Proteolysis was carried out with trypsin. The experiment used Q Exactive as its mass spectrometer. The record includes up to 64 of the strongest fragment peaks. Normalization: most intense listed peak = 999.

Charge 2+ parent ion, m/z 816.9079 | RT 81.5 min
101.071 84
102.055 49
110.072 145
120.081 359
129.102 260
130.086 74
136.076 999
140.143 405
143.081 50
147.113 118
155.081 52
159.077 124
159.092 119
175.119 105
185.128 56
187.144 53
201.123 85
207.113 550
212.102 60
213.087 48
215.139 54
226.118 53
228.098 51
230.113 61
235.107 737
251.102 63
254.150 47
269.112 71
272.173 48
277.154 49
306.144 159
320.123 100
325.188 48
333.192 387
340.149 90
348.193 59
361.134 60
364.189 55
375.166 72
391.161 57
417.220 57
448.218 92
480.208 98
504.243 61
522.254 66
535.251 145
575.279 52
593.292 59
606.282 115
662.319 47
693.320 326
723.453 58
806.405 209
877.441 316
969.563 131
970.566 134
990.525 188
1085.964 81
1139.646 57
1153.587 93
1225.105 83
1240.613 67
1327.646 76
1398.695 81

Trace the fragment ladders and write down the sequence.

The 2+ precursor ion, m/z 816.9079, has neutral mass 1631.801 Da.

y series (read from the C-terminus; start 19.018, water plus a proton):
y1 147.113: +128.095 = K
y2 333.192: +186.079 = W
y3 448.218: +115.026 = D
y4 535.251: +87.033 = S
y5 606.282: +71.031 = A
y6 693.320: +87.038 = S
y7 806.405: +113.085 = L/I
y8 877.441: +71.036 = A
y9 990.525: +113.084 = L/I
y10 1153.587: +163.062 = Y
y11 1240.613: +87.026 = S
y12 1327.646: +87.033 = S
y13 1398.695: +71.049 = A
Last y ion to whole peptide (MH+): 234.11 = a mass that would fit A + Y, or F + S, or H + P

From a start of one proton (1.007), the b ions read from the N-terminal end:
b2 235.107: +234.100 = a mass that would fit A + Y, or F + S, or H + P
b3 306.144: +71.037 = A
b5 480.208: +174.064 = a mass that would fit A + C, or S + S

Putting the steps together: {234.100}ASSYLALSASDWK. This is not a full sequence. I and L are not distinguished.

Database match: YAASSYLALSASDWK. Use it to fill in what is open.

The gap of 234.100 is YA, calculated 234.100.
Whole peptide: calculated 1631.783 Da, measured 1631.801.

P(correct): 90%
Peak identities: y1-H2O (129.102); y1-NH3 (130.086); Imm-Y (136.076); internal-AA (143.081); y1 (147.113); internal-AS (159.077); Imm-W (159.092); internal-LA (185.128); internal-LS (201.123); a2 (207.113); internal-AAS-H2O (212.102); internal-AAS (230.113); b2 (235.107); internal-SY (251.102); internal-YL (277.154); b3 (306.144); y2 (333.192); internal-YLA (348.193); internal-SASD (361.134); internal-SYL (364.189); b4-H2O (375.166); y3 (448.218); b5 (480.208); y4 (535.251); y5 (606.282); y6 (693.320); y7 (806.405); y8 (877.441); y9 (990.525); y10 (1153.587); y11 (1240.613); y12 (1327.646); y13 (1398.695)